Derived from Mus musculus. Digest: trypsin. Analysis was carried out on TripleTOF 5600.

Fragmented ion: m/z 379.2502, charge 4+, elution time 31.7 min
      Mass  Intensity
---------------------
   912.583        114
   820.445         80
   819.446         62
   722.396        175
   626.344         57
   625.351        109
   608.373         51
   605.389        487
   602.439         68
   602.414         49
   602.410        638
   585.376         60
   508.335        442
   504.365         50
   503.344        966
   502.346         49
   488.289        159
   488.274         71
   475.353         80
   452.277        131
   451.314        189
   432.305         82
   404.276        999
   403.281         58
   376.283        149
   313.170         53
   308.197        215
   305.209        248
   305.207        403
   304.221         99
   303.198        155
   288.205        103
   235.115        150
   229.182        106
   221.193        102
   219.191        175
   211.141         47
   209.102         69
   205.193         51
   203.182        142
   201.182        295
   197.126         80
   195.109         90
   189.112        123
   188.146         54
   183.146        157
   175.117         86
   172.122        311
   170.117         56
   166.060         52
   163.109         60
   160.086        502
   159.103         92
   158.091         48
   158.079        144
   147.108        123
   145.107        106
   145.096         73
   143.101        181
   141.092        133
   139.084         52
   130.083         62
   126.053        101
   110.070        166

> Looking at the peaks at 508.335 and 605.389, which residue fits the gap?
The residue matching the gap of 97.054 is proline (P), residue mass 97.053.

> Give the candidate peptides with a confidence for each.
(itraq8)-VVVPPLPGK(itraq8)
Est. probability: 0.99

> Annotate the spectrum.
451.314 (y1) | 508.335 (y2) | 605.389 (y3) | 303.198 (y3 2+) | 912.583 (y6) | 404.276 (b1) | 503.344 (b2) | 602.414 (b3) | 376.283 (a1) | 475.353 (a2) | 308.197 (int PPL) | 305.209 (cleaved tag)

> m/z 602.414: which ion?
The m/z 602.414 peak is b3, meaning the first 3 residues (VVV), charge 1+.

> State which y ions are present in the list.
y1, y2, y3 and y6.

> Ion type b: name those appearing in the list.
b1, b2 and b3.